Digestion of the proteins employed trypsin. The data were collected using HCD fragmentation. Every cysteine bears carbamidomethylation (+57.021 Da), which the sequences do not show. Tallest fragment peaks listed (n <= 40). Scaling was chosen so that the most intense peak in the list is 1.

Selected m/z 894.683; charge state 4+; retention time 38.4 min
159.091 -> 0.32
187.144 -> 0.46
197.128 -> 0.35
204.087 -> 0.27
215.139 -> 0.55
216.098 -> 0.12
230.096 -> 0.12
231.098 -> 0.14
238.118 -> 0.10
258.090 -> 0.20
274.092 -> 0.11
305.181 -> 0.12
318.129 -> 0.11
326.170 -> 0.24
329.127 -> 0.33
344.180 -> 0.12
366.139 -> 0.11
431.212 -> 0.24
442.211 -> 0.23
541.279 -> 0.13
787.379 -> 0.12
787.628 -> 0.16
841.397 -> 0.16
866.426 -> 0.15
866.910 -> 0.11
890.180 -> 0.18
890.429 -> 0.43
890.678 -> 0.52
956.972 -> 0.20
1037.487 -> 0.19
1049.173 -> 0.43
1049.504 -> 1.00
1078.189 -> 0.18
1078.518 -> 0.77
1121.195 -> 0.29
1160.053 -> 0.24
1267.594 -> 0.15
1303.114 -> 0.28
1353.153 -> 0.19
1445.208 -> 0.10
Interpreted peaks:
- 305.18: y3 +TGK
- 866.43: y8
- 956.97: y17++
- 1078.52: y19++ +GW
- 1160.05: y20++ +Y
- 1267.59: y22++ +SQ
- 1303.11: y23++ +A
- 1049.17: y28+++
- 1078.19: y29+++ +S
- 1121.20: y30+++ +E
- 215.14: b2 +LT
- 344.18: b3 +E
- 431.21: b4 +S
- 197.13: b2-H2O
- 326.17: b3-H2O
- 187.14: a2
- 890.18: precursor-H2O++++
- 890.43: precursor-NH3++++
- 216.10: SQ internal
- 230.10: PC-CO internal
- 231.10: TE internal
- 258.09: PC internal
- 318.13: TES internal
- 329.13: PCA internal
- 442.21: PCAL internal
- 541.28: PCALV internal
- 159.09: Imm-W
- 890.68: precursor-NH3++++ M+1
- 1049.50: y28+++ M+1
Proposed sequence: LTESPCALVASQYGWSGNMERIMKAQAYQTGK - 0.90
Formula: C154H243N43O49S3
Calculated mass: 3574.7007 Da
Explained intensity: 84%
Cleavages seen: 10 of 31